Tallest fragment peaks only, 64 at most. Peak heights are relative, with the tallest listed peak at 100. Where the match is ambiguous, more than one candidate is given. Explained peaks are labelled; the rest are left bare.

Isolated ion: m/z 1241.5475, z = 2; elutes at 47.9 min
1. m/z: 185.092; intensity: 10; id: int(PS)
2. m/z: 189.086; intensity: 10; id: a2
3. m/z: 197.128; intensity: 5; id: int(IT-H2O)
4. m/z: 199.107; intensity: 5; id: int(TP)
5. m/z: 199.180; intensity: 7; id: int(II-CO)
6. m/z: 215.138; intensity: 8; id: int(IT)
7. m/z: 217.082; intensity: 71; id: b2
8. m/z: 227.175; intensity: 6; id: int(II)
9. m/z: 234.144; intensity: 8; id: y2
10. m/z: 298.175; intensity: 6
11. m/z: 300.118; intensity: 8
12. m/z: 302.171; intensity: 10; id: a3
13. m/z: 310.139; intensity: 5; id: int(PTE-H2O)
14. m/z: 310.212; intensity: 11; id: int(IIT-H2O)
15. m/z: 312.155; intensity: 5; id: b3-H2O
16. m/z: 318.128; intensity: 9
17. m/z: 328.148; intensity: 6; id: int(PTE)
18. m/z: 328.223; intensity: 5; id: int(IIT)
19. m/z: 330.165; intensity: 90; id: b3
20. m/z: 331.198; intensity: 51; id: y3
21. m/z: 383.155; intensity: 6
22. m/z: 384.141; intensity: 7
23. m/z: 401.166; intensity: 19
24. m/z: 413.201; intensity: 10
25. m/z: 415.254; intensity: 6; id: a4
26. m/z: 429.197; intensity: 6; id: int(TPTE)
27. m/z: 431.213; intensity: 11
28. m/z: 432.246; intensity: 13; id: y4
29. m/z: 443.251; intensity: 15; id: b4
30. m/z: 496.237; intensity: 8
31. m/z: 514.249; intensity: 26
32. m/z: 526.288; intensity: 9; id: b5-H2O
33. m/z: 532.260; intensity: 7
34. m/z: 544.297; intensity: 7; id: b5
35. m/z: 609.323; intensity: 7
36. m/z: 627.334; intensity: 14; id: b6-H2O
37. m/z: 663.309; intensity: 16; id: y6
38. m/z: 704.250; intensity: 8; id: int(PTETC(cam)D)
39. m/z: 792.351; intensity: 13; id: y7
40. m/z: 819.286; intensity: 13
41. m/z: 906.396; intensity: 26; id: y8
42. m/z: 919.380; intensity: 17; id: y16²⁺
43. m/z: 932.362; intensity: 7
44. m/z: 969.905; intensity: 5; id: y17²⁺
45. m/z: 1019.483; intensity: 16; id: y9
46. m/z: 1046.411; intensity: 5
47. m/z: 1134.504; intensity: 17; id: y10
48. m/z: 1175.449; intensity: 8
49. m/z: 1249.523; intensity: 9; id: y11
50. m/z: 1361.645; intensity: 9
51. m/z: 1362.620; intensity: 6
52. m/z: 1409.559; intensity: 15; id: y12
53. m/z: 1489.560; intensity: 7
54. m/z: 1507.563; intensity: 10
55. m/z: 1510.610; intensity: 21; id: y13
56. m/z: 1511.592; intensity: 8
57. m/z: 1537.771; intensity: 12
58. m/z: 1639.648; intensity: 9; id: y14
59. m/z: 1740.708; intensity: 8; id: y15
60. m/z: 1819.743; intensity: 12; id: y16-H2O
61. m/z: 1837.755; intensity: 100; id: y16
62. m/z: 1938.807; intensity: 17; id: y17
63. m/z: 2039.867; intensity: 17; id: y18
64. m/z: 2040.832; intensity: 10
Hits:
- SEIITTPTETC(cam)DDINEC(cam)ATPSK	0.99
Molecular formula: C100H164N26O43S2
Share of listed intensity explained: 76%
Taxon: Homo sapiens
Measured neutral mass: 2481.080 Da

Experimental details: The sample was prepared from Homo sapiens. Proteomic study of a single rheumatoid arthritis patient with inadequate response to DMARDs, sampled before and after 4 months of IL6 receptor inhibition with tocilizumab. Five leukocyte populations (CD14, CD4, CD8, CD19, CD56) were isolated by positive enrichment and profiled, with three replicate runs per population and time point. Experimental condition: clinical group: rheumatoid arthritis; material: CD14+ monocytes; treatment: tocilizumab; time: 4 months; method: LC-MS/MS Q Exactive. Fragmented using HCD.